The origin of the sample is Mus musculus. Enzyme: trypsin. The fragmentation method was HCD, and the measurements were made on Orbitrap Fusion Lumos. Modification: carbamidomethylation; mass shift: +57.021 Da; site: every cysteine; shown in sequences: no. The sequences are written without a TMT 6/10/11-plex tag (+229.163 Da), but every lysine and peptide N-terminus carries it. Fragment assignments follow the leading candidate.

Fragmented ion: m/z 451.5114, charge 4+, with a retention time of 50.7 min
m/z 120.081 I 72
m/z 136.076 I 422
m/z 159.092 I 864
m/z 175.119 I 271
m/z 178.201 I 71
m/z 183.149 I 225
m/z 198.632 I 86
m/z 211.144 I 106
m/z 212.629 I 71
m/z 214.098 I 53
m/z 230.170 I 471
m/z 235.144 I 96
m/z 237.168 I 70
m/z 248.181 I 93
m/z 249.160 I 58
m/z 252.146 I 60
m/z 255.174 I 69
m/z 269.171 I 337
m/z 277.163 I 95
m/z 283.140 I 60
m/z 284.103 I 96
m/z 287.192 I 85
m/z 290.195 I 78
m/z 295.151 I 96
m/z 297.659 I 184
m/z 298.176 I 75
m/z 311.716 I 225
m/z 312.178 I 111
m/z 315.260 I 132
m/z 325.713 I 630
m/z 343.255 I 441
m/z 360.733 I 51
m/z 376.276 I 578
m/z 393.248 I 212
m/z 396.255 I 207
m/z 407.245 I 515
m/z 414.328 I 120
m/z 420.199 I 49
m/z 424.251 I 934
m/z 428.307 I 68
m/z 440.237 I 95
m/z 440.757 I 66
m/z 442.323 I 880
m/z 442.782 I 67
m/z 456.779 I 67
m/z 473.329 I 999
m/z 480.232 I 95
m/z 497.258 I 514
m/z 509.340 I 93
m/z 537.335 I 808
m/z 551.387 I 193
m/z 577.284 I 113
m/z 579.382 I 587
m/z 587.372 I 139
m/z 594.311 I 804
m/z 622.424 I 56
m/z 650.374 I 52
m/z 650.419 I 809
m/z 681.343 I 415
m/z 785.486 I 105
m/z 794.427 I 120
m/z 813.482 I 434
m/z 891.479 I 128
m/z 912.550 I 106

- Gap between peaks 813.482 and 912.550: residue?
  Taking the difference yields 99.068, in agreement with valine (V), residue mass 99.068.

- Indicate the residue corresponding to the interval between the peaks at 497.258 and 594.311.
  With a residue mass of 97.053, proline (P) matches the gap of 97.053.

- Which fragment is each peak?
  immonium Y 136.076
y1 175.119
int. PL-CO 183.149
int. PL 211.144
b2²⁺ 212.629
intact tag 230.170
b3²⁺ 269.171
int. PGQ 283.140
b1 287.192
y2-NH3 295.151
y5²⁺ 297.659
int. PLS 298.176
y2 312.178
b4²⁺ 325.713
a2 396.255
b5²⁺ 407.245
int. PGQH 420.199
b2 424.251
y3 440.237
b6²⁺ 456.779
y4-NH3 480.232
y4 497.258
a3 509.340
b3 537.335
y5-NH3 577.284
y5 594.311
a4 622.424
b4 650.419
y6 681.343
a5 785.486
y7 794.427
b5 813.482
y8 891.479
b6 912.550

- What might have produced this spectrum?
  GHLLYVPLSPGQHR
Match probability: 99%

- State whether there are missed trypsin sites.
  Zero missed sites.